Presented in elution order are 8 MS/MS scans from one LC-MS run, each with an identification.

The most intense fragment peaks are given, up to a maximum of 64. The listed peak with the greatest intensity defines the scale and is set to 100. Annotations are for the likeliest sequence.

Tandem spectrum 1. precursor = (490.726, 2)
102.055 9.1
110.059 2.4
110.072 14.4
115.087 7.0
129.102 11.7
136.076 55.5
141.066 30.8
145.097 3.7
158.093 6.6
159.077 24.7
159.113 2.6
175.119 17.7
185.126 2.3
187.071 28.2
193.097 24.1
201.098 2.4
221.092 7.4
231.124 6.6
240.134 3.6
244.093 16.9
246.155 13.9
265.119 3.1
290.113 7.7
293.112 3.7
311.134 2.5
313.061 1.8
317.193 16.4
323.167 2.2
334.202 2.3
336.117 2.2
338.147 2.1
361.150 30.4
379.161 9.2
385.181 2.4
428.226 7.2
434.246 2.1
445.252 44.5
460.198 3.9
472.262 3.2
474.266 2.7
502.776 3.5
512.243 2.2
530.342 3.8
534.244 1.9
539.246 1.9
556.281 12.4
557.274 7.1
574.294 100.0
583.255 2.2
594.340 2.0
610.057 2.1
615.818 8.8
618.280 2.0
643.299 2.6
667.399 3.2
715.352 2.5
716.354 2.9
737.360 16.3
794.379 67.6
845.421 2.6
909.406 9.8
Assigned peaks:
175.119,y1
246.155,y2
317.193,y3
445.252,y4
574.294,y5
737.360,y6
794.379,y7
909.406,y8
187.071,b2
244.093,b3
158.093,y1-NH3
428.226,y4-NH3
556.281,y5-H2O
159.077,a2
193.097,int(GY-CO)
221.092,int(GY)
265.119,int(YE-CO)
293.112,int(YE)
336.117,int(DGY)
102.055,immonium E
136.076,immonium Y
Putative peptide: ADGYEQAAR - very strong
Formula: C40H61N13O16; Monoisotopic mass: 979.4359 Da; Source protein: T-complex protein 1 subunit epsilon (CCT5, P48643); Position in protein: 134-142; Protein's organism: Homo sapiens

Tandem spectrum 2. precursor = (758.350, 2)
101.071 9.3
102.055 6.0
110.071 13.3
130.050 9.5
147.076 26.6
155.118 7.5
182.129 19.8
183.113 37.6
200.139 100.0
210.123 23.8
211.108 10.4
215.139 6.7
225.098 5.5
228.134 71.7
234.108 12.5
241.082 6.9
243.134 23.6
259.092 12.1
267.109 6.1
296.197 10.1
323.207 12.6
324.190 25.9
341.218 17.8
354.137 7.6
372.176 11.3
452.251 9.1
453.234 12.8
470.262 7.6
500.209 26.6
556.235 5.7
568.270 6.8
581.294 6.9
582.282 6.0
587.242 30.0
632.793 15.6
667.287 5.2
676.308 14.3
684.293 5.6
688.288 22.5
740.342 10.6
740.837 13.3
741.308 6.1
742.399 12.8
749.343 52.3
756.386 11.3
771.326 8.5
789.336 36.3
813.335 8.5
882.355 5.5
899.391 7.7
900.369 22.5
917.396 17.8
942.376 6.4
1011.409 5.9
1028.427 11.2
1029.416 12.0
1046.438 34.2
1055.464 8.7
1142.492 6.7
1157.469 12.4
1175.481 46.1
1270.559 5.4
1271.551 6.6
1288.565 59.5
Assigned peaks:
147.076,y1
234.108,y2
500.209,y4
587.242,y5
688.288,y6
789.336,y7
917.396,y8
1046.438,y9
1175.481,y10
1288.565,y11
228.134,b2
341.218,b3
470.262,b4
130.050,y1-NH3
771.326,y7-H2O
899.391,y8-H2O
900.369,y8-NH3
1028.427,y9-H2O
1029.416,y9-NH3
1157.469,y10-H2O
1270.559,y11-H2O
210.123,b2-H2O
211.108,b2-NH3
323.207,b3-H2O
324.190,b3-NH3
452.251,b4-H2O
453.234,b4-NH3
581.294,b5-H2O
582.282,b5-NH3
568.270,b10-H2O 2+
632.793,b11-H2O 2+
676.308,b12-H2O 2+
101.071,a1
200.139,a2
749.343,p-H2O 2+
215.139,int(IE-CO)
225.098,int(SH)
241.082,int(EE-H2O)
243.134,int(IE)
259.092,int(EE)
267.109,int(HE)
372.176,int(IEE)
102.055,immonium E
110.071,immonium H
Putative peptide: QVIEEQTTSHESQ - very strong
Formula: C61H98N18O27; Monoisotopic mass: 1514.6849 Da; Source protein: MAP kinase-activated protein kinase 5 (MAPKAPK5, Q8IW41); Position in protein: 461-473; Protein's organism: Homo sapiens

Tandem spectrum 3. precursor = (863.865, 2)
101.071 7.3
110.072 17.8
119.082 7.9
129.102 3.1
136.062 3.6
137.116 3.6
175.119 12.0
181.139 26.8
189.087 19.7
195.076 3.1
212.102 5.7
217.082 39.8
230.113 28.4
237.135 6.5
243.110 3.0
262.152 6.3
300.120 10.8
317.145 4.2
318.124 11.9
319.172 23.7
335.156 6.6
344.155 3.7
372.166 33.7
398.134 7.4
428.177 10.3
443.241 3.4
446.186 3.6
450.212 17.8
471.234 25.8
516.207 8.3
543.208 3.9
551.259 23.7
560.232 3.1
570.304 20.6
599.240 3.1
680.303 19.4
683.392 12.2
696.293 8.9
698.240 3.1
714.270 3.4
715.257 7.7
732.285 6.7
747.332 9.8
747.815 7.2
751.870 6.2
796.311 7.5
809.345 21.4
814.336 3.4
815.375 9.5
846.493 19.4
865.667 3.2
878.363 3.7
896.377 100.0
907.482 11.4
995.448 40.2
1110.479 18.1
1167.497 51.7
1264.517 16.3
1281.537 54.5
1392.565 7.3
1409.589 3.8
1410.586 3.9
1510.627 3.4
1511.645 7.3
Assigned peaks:
175.119,y1
262.152,y2
319.172,y3
450.212,y4
551.259,y5
680.303,y6
809.345,y7
896.377,y8
995.448,y9
1110.479,y10
1167.497,y11
1281.537,y12
1409.589,y13
1510.627,y14
217.082,b2
318.124,b3
446.186,b4
560.232,b5
732.285,b7
878.363,y8-H2O
1264.517,y12-NH3
1392.565,y13-NH3
696.293,y13-H2O 2+
300.120,b3-H2O
428.177,b4-H2O
543.208,b5-NH3
599.240,b6-H2O
714.270,b7-H2O
715.257,b7-NH3
189.087,a2
212.102,int(TQ-H2O)
230.113,int(TQ)
243.110,int(QN)
344.155,int(TQN)
101.071,immonium Q
1410.586,y13 13C
Putative peptide: SETQNGDVSEETMGSR - very strong
Formula: C65H107N21O32S; Monoisotopic mass: 1725.7112 Da; Source protein: ATP-dependent RNA helicase DDX18 (DDX18, Q9NVP1); Position in protein: 36-51; Protein's organism: Homo sapiens

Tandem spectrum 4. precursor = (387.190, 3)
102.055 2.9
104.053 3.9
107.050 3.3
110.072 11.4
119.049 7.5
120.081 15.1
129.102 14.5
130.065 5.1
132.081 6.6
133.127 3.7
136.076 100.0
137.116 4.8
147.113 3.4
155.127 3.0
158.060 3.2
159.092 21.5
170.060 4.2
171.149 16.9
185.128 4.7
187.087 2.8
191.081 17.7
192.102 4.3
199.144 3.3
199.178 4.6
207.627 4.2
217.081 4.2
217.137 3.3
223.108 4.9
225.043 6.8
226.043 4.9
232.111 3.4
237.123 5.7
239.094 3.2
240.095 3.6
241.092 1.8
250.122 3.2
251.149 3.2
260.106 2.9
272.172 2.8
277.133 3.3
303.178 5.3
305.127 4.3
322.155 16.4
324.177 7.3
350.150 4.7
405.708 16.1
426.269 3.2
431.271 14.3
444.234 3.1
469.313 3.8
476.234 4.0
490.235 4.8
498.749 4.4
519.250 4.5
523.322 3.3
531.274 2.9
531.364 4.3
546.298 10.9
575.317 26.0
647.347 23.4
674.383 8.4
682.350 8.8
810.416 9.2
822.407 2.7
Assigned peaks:
147.113,y1
431.271,y3
546.298,y4
647.347,y5
324.177,y5 2+
810.416,y6
405.708,y6 2+
498.749,y7 2+
350.150,b2
129.102,y1-H2O
207.627,y3-NH3 2+
490.235,y7-NH3 2+
322.155,a2
217.081,int(TD)
136.076,immonium Y
159.092,immonium W
Putative peptide: YWYTDQRK - very strong
Formula: C54H74N14O15; Monoisotopic mass: 1158.5458 Da; Source protein: Asparagine--tRNA ligase, cytoplasmic (NARS1, O43776); Position in protein: 500-507; Protein's organism: Homo sapiens

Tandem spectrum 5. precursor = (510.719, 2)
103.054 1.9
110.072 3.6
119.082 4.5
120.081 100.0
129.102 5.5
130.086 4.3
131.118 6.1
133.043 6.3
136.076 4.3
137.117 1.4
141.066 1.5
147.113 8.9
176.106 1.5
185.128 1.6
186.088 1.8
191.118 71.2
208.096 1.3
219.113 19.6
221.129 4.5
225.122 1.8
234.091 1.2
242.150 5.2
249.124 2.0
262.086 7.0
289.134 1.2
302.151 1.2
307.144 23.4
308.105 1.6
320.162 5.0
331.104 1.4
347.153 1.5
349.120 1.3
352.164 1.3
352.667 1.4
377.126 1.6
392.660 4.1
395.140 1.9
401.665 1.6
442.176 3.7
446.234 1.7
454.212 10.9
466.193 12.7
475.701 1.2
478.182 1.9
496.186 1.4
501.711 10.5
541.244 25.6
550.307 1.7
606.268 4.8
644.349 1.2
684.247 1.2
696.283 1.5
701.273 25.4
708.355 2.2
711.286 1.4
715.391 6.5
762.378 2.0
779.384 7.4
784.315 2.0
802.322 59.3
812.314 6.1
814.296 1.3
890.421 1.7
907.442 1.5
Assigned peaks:
147.113,y1
307.144,y2
454.212,y3
541.244,y4
701.273,y5
802.322,y6
401.665,y6 2+
219.113,b2
320.162,b3
129.102,y1-H2O
130.086,y1-NH3
289.134,y2-H2O
684.247,y5-NH3
784.315,y6-H2O
392.660,y6-H2O 2+
466.193,y7-H2O 2+
302.151,b3-H2O
696.283,b6-H2O
191.118,a2
501.711,p-H2O 2+
221.129,int(FT-CO)
234.091,int(TC[Carbamidomethyl]-CO)
249.124,int(FT)
262.086,int(TC[Carbamidomethyl])
308.105,int(FC[Carbamidomethyl])
331.104,int(TC[Carbamidomethyl]S-H2O)
349.120,int(TC[Carbamidomethyl]S)
377.126,int(C[Carbamidomethyl]SF-H2O)
395.140,int(C[Carbamidomethyl]SF)
496.186,int(FTC[Carbamidomethyl]S)
120.081,immonium F
133.043,immonium C(cam)
Putative peptide: AFTC[Carbamidomethyl]SFC[Carbamidomethyl]K - very strong
Formula: C44H65N11O13S2; Monoisotopic mass: 1019.4205 Da; Source protein: DBIRD complex subunit ZNF326 (ZNF326, Q5BKZ1); Position in protein: 311-318; Protein's organism: Homo sapiens

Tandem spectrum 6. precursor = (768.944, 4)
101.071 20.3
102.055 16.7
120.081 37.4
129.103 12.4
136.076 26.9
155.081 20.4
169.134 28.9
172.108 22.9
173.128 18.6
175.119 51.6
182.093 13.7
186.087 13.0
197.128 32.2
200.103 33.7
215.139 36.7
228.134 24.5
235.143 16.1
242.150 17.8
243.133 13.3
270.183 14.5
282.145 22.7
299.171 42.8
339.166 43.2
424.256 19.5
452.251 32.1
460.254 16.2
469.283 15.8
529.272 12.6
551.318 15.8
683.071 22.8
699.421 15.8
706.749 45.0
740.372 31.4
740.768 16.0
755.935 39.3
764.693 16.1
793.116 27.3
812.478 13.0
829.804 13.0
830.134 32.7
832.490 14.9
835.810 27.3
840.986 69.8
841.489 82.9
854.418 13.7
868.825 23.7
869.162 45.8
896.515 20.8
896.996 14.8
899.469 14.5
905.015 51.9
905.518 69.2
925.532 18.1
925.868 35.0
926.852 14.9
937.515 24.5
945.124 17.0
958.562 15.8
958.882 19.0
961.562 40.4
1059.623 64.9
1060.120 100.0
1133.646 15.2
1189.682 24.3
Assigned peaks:
175.119,y1
755.935,y13 2+
812.478,y14 2+
840.986,y15 2+
905.015,y16 2+
961.562,y17 2+
1059.623,y19 2+
706.749,y19 3+
793.116,y22 3+
835.810,y23 3+
868.825,y24 3+
925.532,y26 3+
958.562,y27 3+
200.103,b2
299.171,b3
469.283,b5
896.515,y16-NH3 2+
182.093,b2-H2O
282.145,b3-NH3
339.166,b4-NH3
452.251,b5-NH3
551.318,b6-NH3
937.515,b10-H2O
1133.646,b12-H2O
101.071,a1
172.108,a2
764.693,p-NH3 4+
169.134,int(PV-CO)
186.087,int(QG)
197.128,int(PV)
228.134,int(VQ)
242.150,int(LQ)
270.183,int(VGL)
102.055,immonium E
120.081,immonium F
841.489,y15 2+ 13C
869.162,y24 3+ 13C
905.518,y16 2+ 13C
925.868,y26 3+ 13C
1060.120,y19 2+ 13C
Putative peptide: QAVGLVQGTTPVLQGLNGAVFRPEVPLRR - strong
Formula: C137H230N42O38; Monoisotopic mass: 3071.7356 Da; Source protein: D-3-phosphoglycerate dehydrogenase (PHGDH, O43175); Position in protein: 433-461; Protein's organism: Homo sapiens

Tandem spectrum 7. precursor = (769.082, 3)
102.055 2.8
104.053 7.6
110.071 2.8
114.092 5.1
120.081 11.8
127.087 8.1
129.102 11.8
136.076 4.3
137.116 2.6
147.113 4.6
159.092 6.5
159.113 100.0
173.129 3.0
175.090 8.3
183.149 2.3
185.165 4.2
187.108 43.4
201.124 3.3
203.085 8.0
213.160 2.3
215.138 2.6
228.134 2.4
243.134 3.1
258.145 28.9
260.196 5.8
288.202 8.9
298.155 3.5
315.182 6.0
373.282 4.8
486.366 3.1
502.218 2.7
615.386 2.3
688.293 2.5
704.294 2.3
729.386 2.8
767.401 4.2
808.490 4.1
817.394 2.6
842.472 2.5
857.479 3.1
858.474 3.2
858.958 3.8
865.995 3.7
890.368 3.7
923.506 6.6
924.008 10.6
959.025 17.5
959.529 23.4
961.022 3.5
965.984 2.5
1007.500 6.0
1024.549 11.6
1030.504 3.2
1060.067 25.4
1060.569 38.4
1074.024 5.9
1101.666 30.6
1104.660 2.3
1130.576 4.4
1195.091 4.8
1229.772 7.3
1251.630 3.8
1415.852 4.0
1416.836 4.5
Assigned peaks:
147.113,y1
260.196,y2
373.282,y3
486.366,y4
1101.666,y9
1229.772,y10
615.386,y10 2+
1415.852,y11
808.490,y13 2+
865.995,y14 2+
923.506,y15 2+
959.025,y16 2+
1024.549,y17 2+
1060.067,y18 2+
187.108,b2
258.145,b3
129.102,y1-H2O
857.479,y14-NH3 2+
159.113,a2
173.129,int(SL-CO)
175.090,int(AM-CO)
201.124,int(SL)
203.085,int(AM)
228.134,int(LN)
315.182,int(WK)
104.053,immonium M
136.076,immonium Y
159.092,immonium W
924.008,y15 2+ 13C
959.529,y16 2+ 13C
1060.569,y18 2+ 13C
Putative peptide: SVAMADDSLWKPLNYQILLK - very strong
Formula: C106H169N25O30S; Monoisotopic mass: 2304.2188 Da; Source protein: HEAT repeat-containing protein 1 (HEATR1, Q9H583); Position in protein: 2053-2072; Protein's organism: Homo sapiens

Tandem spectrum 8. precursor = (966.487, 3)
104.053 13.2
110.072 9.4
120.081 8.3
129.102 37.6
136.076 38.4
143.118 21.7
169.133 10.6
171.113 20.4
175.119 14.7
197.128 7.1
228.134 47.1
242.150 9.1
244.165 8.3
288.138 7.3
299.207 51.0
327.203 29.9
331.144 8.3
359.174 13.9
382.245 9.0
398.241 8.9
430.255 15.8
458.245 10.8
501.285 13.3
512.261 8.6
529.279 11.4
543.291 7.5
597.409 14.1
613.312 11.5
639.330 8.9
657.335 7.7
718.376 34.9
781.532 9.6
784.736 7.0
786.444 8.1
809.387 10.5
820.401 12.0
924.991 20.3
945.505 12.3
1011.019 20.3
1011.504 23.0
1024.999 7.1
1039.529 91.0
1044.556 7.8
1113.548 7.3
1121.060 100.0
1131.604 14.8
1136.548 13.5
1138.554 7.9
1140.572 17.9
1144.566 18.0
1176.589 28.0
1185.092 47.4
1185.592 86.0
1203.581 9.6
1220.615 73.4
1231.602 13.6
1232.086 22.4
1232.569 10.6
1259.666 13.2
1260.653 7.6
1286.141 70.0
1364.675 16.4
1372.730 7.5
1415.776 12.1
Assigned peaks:
175.119,y1
597.409,y5
299.207,y5 2+
781.532,y7
1415.776,y12
786.444,y13 2+
924.991,y15 2+
1011.019,y17 2+
1039.529,y18 2+
1121.060,y19 2+
1185.092,y20 2+
1220.615,y21 2+
1286.141,y22 2+
171.113,b2
228.134,b3
327.203,b4
458.245,b5
529.279,b6
657.335,b7
820.401,b8
1176.589,y20-NH3 2+
639.330,b7-H2O
143.118,a2
501.285,a6
288.138,int(GVM)
331.144,int(MAQ)
359.174,int(GVMA)
104.053,immonium M
120.081,immonium F
136.076,immonium Y
1185.592,y20 2+ 13C
Putative peptide: GLGVMAQYGGDNYRPFC[Carbamidomethyl]TEALPLLVR - very strong
Formula: C129H201N35O37S2; Monoisotopic mass: 2896.4364 Da; Source protein: Importin-5 (IPO5, O00410); Position in protein: 928-953; Protein's organism: Homo sapiens

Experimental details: Species of origin: Homo sapiens. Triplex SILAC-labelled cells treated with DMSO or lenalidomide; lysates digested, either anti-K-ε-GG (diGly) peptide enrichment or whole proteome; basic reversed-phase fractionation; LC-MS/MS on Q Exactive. Conditions of this sample: extract: whole proteome; method: triplex SILAC (light/medium/heavy), basic reversed-phase fractionation, Q Exactive; silac mix: light lenalidomide 1 uM, medium lenalidomide 10 uM, heavy DMSO; fraction: 04. The experiment used HCD for fragmentation.